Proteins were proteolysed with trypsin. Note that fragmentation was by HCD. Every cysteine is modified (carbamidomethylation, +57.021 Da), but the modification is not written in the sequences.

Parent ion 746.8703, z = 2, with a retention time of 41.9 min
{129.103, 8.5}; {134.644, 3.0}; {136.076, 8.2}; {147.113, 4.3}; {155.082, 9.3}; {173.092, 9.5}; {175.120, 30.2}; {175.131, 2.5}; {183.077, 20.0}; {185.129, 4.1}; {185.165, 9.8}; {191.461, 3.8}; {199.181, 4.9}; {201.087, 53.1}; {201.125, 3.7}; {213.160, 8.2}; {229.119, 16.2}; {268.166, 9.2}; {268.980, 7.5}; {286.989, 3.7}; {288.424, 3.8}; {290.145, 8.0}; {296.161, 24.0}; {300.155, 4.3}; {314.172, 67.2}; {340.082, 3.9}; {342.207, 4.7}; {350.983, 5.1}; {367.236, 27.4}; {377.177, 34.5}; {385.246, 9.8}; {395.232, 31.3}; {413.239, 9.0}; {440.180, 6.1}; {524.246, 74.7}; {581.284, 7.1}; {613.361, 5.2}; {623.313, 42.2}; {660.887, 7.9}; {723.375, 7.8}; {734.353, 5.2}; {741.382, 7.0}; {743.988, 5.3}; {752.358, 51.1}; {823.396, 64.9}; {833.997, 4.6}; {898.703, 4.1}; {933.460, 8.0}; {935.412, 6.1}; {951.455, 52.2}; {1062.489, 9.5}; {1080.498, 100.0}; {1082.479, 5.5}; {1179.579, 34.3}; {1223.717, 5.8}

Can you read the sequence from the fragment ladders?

Precursor: m/z 746.8703; charge: 2+; neutral mass: 1491.726 Da.

y ions read from the C-terminal end; the starting point is water plus a proton (19.018):
y1 175.120: +156.102 = R
y2 290.145: +115.025 = D
y3 377.177: +87.032 = S
y4 524.246: +147.069 = F
y5 623.313: +99.067 = V
y6 752.358: +129.045 = E
y7 823.396: +71.038 = A
y8 951.455: +128.059 = Q
y9 1080.498: +129.043 = perhaps E
Remaining mass between the last y ion and MH+: 412.24 = a gap that this step does not resolve

The b ladder begins at 1.007 (a proton) and is read from the N-terminus:
b2 201.087: +200.080 = maybe A + E; order not shown
b3 314.172: +113.085 = L/I
b4 413.239: +99.067 = V
b? 741.382: +328.143 = a gap that this step does not resolve

Result: [200.080]LV[129.043]QAEVFSDR, incomplete where a mass is shown. Read L as L or I.

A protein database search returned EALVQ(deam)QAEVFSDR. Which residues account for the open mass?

200.080 Da is EA, whose residues add up to 200.080.
129.043 Da is Q(deam), whose residues add up to 129.043.
Calculated mass 1491.721 Da; observed 1491.726 Da.

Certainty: secure, 99%
Annotated peaks: 173.09 is a2, 175.12 is y1, 183.08 is b2-H2O, 185.13 is int AL, 185.17 is int LV-CO, 201.09 is b2, 201.13 is int VQ(deam)-CO, 213.16 is int LV, 229.12 is int VQ(deam), 290.15 is y2, 296.16 is b3-H2O, 300.16 is int AEV, 314.17 is b3, 377.18 is y3, 385.25 is a4, 395.23 is b4-H2O, 413.24 is b4, 524.25 is y4, 581.28 is y10-H2O 2+, 623.31 is y5, 723.38 is b7-H2O, 734.35 is y6-H2O, 741.38 is b7, 752.36 is y6, 823.40 is y7, 951.46 is y8, 1062.49 is y9-H2O, 1080.50 is y9